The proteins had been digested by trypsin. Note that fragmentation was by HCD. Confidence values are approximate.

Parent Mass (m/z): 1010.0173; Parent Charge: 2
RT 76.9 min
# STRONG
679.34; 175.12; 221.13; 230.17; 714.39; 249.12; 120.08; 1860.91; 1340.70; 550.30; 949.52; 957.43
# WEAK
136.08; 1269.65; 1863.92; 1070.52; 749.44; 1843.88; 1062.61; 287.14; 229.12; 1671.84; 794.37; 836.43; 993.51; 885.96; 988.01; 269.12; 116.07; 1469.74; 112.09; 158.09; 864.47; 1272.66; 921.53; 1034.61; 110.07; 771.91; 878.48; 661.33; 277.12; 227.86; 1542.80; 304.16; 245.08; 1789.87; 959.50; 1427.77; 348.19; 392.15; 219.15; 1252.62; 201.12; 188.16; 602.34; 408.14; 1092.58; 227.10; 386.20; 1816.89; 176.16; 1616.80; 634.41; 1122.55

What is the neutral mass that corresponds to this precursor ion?
The m/z less the proton mass (1.00728), all multiplied by 2, is 2018.020 Da.

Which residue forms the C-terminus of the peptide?
Arginine [R].

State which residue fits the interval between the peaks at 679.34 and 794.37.
Between the peaks lies a gap of 115.03, matching aspartate (D), for which the residue mass is 115.03.

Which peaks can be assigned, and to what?
679.34 [y5] | 175.12 [y1] | 221.13 [a2] | 230.17 [cleaved tag] | 714.39 [y9++] | 249.12 [b2] | 120.08 [imm. F] | 1340.70 [b9] | 550.30 [y4] | 949.52 [b6] | 957.43 [y7] | 136.08 [imm. Y] | 1070.52 [y8] | 749.44 [int(DK[TMT6plex]IY)] | 1062.61 [b7] | 287.14 [y2-NH3] | 229.12 [int(VE)] | 1671.84 [y11] | 794.37 [y6] | 836.43 [y11++] | 885.96 [y12++] | 1469.74 [b10] | 112.09 [imm. R-NH3] | 158.09 [y1-NH3] | 921.53 [a6] | 1034.61 [a7] | 771.91 [y10++] | 661.33 [y5-H2O] | 277.12 [int(EF)] | 1542.80 [y10] | 304.16 [y2] | 245.08 [int(ED)] | 959.50 [y13++] | 1427.77 [y9] | 348.19 [b3] | 392.15 [int(DEF)] | 201.12 [int(VE-CO)] | 602.34 [int(EDK[TMT6plex])] | 408.14 [int(YDE)] | 386.20 [y3-NH3] | 1616.80 [b11] | 634.41 [int(K[TMT6plex]IY)]

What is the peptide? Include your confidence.
TFVEDK[TMT6plex]IYDEFVER
How sure: high

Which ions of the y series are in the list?
y1, y2, y4, y5, y6, y7, y8, y9, y10, y11, y12 and y13.

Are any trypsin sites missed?
Missed sites: 1, after K6.

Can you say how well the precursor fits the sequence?
theoretical_mz=1010.0173; error=0.0 ppm.